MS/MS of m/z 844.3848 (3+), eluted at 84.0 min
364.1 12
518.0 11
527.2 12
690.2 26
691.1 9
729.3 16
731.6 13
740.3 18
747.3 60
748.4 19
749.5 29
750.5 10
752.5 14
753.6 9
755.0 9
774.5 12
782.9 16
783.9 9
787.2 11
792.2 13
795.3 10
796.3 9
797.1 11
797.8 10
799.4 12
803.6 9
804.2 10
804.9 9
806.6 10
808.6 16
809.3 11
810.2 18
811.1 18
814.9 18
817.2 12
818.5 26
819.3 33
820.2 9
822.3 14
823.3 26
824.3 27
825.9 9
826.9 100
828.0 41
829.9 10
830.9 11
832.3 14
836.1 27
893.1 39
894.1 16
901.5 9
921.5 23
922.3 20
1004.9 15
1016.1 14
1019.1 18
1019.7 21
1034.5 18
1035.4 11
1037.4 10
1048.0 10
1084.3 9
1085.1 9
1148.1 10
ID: ATYTGGPVPTEFYISQEYYC(cam)GK (prob. 0.90)
Modified residues: carbamidomethylation on C20
Formula: C116H163N25O37S
Intensity explained: 31%
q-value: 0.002
Observed mass: 2530.133 Da
Residues whose order the peaks leave open: A1-T4, G6-V8, P9-I14, S15-Q16, C20-K22
What each peak is: 364.1 is y3 | 527.2 is y4 | 690.2 is y5 | 691.1 is y5 13C | 729.3 is y11++ or b8-H2O | 747.3 is b8 | 748.4 is b8 13C | 749.5 is b14++ | 819.3 is y6 | 820.2 is y6 13C | 893.1 is y14++ | 921.5 is b17++ | 1019.7 is y17++ | 1034.5 is y8 | 1035.4 is y8 13C | 1048.0 is y18++

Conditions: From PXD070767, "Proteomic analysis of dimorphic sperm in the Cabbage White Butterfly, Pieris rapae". Species: Pieris rapae rapae. Sample details: health: wild-caught adult male. The proteins had been digested by trypsin. Instrument: Orbitrap Fusion Lumos, CID. Low-resolution MS/MS; allow 0.5 m/z on fragment masses.